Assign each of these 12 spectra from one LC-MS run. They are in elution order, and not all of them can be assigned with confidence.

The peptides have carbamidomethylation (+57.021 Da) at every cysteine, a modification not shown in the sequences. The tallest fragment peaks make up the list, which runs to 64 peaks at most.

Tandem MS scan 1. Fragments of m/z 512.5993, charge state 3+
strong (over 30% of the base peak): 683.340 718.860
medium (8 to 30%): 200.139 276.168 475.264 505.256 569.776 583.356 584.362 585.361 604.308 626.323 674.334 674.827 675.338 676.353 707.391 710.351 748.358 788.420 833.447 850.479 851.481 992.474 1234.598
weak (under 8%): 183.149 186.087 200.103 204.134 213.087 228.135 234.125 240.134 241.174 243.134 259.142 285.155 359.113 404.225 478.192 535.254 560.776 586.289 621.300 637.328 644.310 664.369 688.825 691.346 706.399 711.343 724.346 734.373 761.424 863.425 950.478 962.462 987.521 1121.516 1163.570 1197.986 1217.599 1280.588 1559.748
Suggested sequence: VANLEAQLAEAQTR, carrying a sodium ion in place of a proton (+21.982 Da) at an undetermined site
ID confidence: highly likely, 90%
Assignments: 186.087 [int(AN)], 200.103 [int(AQ)], 200.139 [int(NL-CO)], 228.135 [int(NL)], 259.142 [y2-NH3+], 276.168 [y2+], 285.155 [b3+], 404.225 [y3+], 475.264 [y4+], 560.776 [y10-H2O++], 569.776 [y10++], 586.289 [y5-H2O+], 604.308 [y5+], 626.323 [y11++], 674.334 [y12-H2O++], 674.827 [y12-NH3++], 675.338 [y6+], 683.340 [y12++], 710.351 [y13-NH3++], 718.860 [y13++], 748.358 [b7+], 788.420 [y7+], 987.521 [y9+], 1121.516 [y10-NH3+], 1234.598 [y11-NH3+]

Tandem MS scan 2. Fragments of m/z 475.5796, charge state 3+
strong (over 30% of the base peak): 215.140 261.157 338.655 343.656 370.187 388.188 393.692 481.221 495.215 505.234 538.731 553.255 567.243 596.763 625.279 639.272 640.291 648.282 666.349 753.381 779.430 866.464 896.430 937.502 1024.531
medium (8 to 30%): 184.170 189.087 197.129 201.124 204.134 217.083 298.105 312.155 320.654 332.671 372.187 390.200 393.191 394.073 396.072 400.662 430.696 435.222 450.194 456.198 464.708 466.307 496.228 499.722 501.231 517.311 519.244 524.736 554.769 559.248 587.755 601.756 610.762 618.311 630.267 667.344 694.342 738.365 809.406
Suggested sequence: ASEISALIVEEGGK with a sodium ion in place of a proton (+21.982 Da) (unlocalised)
ID confidence: highly likely, 90%
Assignments: 204.134 [y2+], 261.157 [y3+], 320.654 [y6++], 372.187 [y4-H2O+], 390.200 [y4+], 640.291 [y6+], 753.381 [y7+], 866.464 [y8+], 937.502 [y9+], 1024.531 [y10+]

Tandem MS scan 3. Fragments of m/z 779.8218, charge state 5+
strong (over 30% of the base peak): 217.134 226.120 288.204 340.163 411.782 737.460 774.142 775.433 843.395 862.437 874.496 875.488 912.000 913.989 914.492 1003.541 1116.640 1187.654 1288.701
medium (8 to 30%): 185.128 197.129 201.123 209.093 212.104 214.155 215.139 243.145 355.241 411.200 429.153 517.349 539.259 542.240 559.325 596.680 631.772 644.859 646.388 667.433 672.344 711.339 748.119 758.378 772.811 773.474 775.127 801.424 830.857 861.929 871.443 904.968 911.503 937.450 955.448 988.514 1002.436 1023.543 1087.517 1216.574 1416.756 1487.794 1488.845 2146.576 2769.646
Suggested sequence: NKKPVVALESTIISHGM(+15.99)PFPQNAQTAIEVEETIRK isolated at M+3
ID confidence: highly likely, 90%
Theoretical neutral mass: 3891.0564 Da; Order not shown by the fragments: N1-K2, K3-A7, L8-I12, I13-M17, P18-F19, P20-Q21, T32-K35
Assignments: 185.128 [int(AL)], 197.129 [int(PV)], 201.123 [int(IS)], 215.139 [int(TI)], 226.120 [b2-NH3+], 243.145 [b2+], 340.163 [int(PQN)], 411.200 [int(PQNA)], 429.153 [int(SHGM(+15.99))], 517.349 [y4+], 539.259 [int(PQNAQ)], 644.859 [y11++], 646.388 [y5+], 737.460 [b7+], 775.433 [y6+], 801.424 [y14++], 871.443 [y23+++], 874.496 [y7+], 904.968 [y16-H2O++], 911.503 [b17++], 912.000 [b17++ 13C], 913.989 [y16++], 914.492 [y16++ 13C], 1003.541 [y8+], 1116.640 [y9+], 1187.654 [y10+], 1288.701 [y11+], 1416.756 [y12+], 1487.794 [y13+]

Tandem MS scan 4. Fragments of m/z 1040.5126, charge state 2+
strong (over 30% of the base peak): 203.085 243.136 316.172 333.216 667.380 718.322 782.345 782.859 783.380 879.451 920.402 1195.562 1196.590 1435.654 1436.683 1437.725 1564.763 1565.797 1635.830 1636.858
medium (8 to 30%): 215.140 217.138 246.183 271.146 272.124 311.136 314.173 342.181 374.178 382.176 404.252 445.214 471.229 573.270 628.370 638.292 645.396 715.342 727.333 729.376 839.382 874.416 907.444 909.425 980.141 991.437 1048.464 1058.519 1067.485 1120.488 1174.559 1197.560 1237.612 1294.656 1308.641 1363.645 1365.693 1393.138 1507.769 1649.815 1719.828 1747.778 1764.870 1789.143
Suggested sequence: AMIEAGAAAVHFEDQLASVK with a sodium ion in place of a proton (+21.982 Da); the site is not settled
ID confidence: highly likely, 90%
Assignments: 203.085 [b2+], 215.140 [int(IE-CO)], 243.136 [int(IE)], 246.183 [y2+], 314.173 [int(IEA)], 316.172 [b3+], 333.216 [y3+], 374.178 [int(MIE)], 404.252 [y4+], 445.214 [b4+], 573.270 [b6+], 628.370 [y6-NH3+], 645.396 [y6+], 715.342 [b8+], 718.322 [b14++], 782.345 [b15++], 874.416 [b17++], 909.425 [b18-NH3++], 1058.519 [y9+], 1195.562 [y10+], 1294.656 [y11+], 1365.693 [y12+], 1435.654 [b14+], 1507.769 [y14+], 1564.763 [y15+], 1635.830 [y16+], 1719.828 [a17+], 1747.778 [b17+], 1764.870 [y17+]

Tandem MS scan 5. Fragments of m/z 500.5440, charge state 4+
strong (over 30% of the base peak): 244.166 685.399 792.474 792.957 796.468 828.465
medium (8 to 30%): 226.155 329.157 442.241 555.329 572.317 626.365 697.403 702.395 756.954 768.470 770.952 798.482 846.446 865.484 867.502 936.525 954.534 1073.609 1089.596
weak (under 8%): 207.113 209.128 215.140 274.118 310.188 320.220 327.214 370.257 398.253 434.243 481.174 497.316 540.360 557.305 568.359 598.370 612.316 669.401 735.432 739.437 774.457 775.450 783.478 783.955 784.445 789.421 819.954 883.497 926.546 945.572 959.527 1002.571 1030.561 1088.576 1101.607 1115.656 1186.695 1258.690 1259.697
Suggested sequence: VAGIRAVEIGSFLLGRDPK isolated at M+1
ID confidence: highly likely, 90%
Theoretical neutral mass: 1997.1422 Da; Order not shown by the fragments: V1-R5, V7-E8, G10-F12, G15-D17, P18-K19
Assignments: 226.155 [y2-H2O+], 244.166 [y2+], 327.214 [int(GIR)], 329.157 [int(GRD)], 398.253 [int(AGIR)], 442.241 [int(LGRD)], 497.316 [b5+], 540.360 [a6+], 568.359 [b6+], 572.317 [y5+], 685.399 [y6+], 768.470 [a8+], 796.468 [b8+], 798.482 [y7+], 1089.596 [y10+]

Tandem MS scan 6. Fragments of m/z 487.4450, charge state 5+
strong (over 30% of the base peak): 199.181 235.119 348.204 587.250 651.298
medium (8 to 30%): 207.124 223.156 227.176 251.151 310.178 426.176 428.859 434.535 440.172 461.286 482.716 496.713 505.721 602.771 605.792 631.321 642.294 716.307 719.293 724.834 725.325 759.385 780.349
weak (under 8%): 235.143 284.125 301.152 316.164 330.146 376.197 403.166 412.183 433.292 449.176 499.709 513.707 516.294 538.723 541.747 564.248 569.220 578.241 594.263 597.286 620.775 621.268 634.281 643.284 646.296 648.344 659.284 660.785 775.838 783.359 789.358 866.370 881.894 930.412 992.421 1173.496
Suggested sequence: LLPHIPADQFPAQALACELYK and a calcium ion in place of two protons (+37.947 Da), position not fixed by the fragments
ID confidence: about even, 40%
Next best: something unlisted (about even, 60%)
Assignments: 199.181 [a2+], 227.176 [b2+], 284.125 [int(PAD)], 310.178 [y2+], 316.164 [int(FPA)], 348.204 [int(LPH)], 412.183 [int(PADQ)], 433.292 [a4+], 461.286 [b4+], 516.294 [int(PHIPA)], 594.263 [y10-NH3++], 602.771 [y10++], 631.321 [int(PHIPAD)], 642.294 [y11-H2O++], 651.298 [y11++], 724.834 [y12++], 780.349 [y13-NH3++], 881.894 [y15++], 930.412 [y16++]

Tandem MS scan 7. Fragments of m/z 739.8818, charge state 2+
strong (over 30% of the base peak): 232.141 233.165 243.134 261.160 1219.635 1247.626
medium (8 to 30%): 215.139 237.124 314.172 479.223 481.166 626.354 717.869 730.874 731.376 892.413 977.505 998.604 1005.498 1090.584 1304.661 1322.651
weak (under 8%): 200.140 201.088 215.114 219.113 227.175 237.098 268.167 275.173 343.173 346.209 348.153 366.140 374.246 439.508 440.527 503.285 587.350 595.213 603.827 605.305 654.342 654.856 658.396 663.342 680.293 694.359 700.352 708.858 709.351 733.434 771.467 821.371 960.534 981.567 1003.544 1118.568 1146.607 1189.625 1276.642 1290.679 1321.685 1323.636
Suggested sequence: GNTGENLLALLEGR plus a sodium ion in place of a proton (+21.982 Da), site not determined
ID confidence: highly likely, 90%
Assignments: 215.114 [y2-NH3+], 232.141 [y2+], 343.173 [y3-H2O+], 481.166 [b5+], 587.350 [y5+], 595.213 [b6+], 603.827 [y11++], 654.342 [y12++], 658.396 [y6+], 730.874 [precursor-H2O++], 731.376 [precursor-NH3++], 771.467 [y7+], 821.371 [b8+], 892.413 [b9+], 977.505 [a10+], 981.567 [y9-NH3+], 998.604 [y9+], 1005.498 [b10+], 1090.584 [a11+], 1118.568 [b11+], 1189.625 [y11-NH3+], 1219.635 [a12+], 1247.626 [b12+], 1290.679 [y12-NH3+], 1304.661 [b13+]

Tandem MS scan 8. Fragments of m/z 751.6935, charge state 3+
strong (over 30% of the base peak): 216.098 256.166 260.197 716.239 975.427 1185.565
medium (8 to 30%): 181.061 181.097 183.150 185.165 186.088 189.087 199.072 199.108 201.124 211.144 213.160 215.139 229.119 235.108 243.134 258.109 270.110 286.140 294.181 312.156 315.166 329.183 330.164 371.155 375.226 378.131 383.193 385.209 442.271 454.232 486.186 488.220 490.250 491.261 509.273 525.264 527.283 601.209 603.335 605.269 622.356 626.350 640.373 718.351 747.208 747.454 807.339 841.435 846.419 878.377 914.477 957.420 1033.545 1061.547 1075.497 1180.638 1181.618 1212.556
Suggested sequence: (+43.01)-VLESAIANAEHNDGADIDDLK
ID confidence: highly likely, 90%
Theoretical neutral mass: 2252.0557 Da; Precursor error: +1.3 ppm; Order not shown by the fragments: V1-L2, S4-N8, A9-E10, N12-D13, G14-A15, L20-K21
Assignments: 256.166 [b2+], 260.197 [y2+], 312.156 [int(LES-H2O)], 330.164 [int(LES)], 375.226 [y3+], 385.209 [b3+], 454.232 [b4-H2O+], 490.250 [y4+], 525.264 [b5-H2O+], 603.335 [y5+], 718.351 [y6+], 841.435 [b8+], 846.419 [y8+], 1075.497 [y10+], 1212.556 [y11+]

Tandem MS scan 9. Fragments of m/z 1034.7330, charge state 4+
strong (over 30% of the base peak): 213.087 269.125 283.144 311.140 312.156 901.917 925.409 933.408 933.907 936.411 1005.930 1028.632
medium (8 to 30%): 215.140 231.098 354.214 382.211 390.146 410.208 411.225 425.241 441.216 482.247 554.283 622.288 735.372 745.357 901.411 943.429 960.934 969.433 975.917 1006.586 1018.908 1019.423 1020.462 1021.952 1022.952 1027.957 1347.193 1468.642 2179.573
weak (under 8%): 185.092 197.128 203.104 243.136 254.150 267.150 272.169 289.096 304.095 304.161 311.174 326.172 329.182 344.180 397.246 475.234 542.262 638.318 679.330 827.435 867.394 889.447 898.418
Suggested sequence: YFVPDVLETCQLSM(+15.99)GLTELAPGNLWNTMPCHTHER isolated at M+3
ID confidence: highly likely, 85%
Next best: something unlisted (less likely, 15%)
Theoretical neutral mass: 4131.8951 Da; Order not shown by the fragments: Y1-F2, P4-D5, V6-L19, P21-L24, W25-M28, P29-C30, E34-R35
Assignments: 269.125 [int(PGN)], 283.144 [a2+], 304.161 [y2+], 311.140 [b2+], 311.174 [int(QLS-H2O)], 312.156 [int(VPD)], 326.172 [int(LET-H2O)], 329.182 [int(QLS)], 344.180 [int(LET)], 382.211 [a3+], 390.146 [int(TCQ)], 410.208 [b3+], 411.225 [int(VPDV)], 425.241 [int(PDVL)], 441.216 [y3+], 542.262 [y4+], 554.283 [int(PDVLE)], 622.288 [b5+], 679.330 [y5+], 925.409 [y15++], 936.411 [y7+], 960.934 [y16++], 1468.642 [y11+]

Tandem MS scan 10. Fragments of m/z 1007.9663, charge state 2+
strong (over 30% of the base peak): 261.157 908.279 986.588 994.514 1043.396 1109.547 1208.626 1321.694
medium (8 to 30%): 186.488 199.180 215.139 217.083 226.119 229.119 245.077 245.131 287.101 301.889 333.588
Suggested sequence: DEDGNYLVDVILDEAANK + a sodium ion in place of a proton (+21.982 Da) (site open)
ID confidence: about even, 40%
Next best: something unlisted (about even, 60%)
Assignments: 217.083 [a2+], 229.119 [int(LD)], 245.077 [b2+], 261.157 [y2+], 287.101 [int(DGN)], 1043.396 [b9+], 1109.547 [y10+], 1208.626 [y11+], 1321.694 [y12+]

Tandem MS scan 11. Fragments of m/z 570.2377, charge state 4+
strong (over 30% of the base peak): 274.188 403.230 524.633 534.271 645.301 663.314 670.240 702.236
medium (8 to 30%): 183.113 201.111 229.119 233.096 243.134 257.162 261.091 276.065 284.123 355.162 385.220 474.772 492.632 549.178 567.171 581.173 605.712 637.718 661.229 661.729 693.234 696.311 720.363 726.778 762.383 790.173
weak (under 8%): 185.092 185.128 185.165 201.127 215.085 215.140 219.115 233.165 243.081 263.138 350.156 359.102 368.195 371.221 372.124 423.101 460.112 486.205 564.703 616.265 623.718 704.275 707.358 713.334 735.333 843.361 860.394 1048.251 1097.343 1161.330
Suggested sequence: CDM(+15.99)VDDEELLELVEMEVR with a calcium ion in place of two protons (+37.947 Da) (unlocalised)
ID confidence: highly likely, 90%
Assignments: 215.140 [int(EL-CO)], 229.119 [int(VE)], 233.096 [int(EM-CO)], 243.081 [int(EM-H2O)], 243.134 [int(EL)], 257.162 [y2-NH3+], 261.091 [int(EM)], 274.188 [y2+], 276.065 [b2+], 359.102 [b3-CH4SO+], 385.220 [y3-H2O+], 403.230 [y3+], 423.101 [b3+], 534.271 [y4+], 645.301 [y5-H2O+], 663.314 [y5+], 762.383 [y6+], 790.173 [b6+], 1048.251 [b8+], 1097.343 [b9-CH4SO+], 1161.330 [b9+]

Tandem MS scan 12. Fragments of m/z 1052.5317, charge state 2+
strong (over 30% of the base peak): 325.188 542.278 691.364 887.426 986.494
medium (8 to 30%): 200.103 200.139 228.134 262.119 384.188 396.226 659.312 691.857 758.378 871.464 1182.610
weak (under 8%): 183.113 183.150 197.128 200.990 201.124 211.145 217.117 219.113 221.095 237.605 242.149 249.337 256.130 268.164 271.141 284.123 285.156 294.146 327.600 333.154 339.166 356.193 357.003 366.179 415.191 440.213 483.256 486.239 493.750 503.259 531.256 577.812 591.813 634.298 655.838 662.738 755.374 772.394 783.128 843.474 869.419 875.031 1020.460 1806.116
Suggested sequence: VPGTQFQLDPVQAAFNIGAM
ID confidence: highly likely, 90%
Theoretical neutral mass: 2103.0459 Da; Precursor error: +1.4 ppm; Order not shown by the fragments: V1-P2, G3-Q5, F6-Q7, P10-V11, Q12-G18, A19-M20
Assignments: 197.128 [b2+], 221.095 [y2+], 242.149 [int(IGA)], 256.130 [int(PGT)], 271.141 [int(QAA)], 285.156 [int(NIG)], 325.188 [int(PVQ)], 333.154 [int(AFN)], 356.193 [int(NIGA)], 384.188 [int(PGTQ)], 396.226 [int(PVQA)], 440.213 [int(DPVQ)], 483.256 [b5+], 531.256 [int(PGTQF)], 659.312 [int(PGTQFQ)], 758.378 [b7+], 843.474 [a8+], 871.464 [b8+], 986.494 [b9+], 1182.610 [b11+]

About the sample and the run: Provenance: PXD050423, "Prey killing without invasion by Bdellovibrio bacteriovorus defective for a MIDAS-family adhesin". Conditions of this sample: organism: Escherichia coli prey with Bdellovibrio bacteriovorus predator; strain: B. bacteriovorus HD100 Δbd0875 on E. coli S17-1; material: empty bdelloplasts enriched by Percoll gradient; genotype: predator deletion of bd0875 (MIDAS adhesin). enzyme=trypsin. Fragmentation was carried out by HCD, with Q Exactive as the instrument.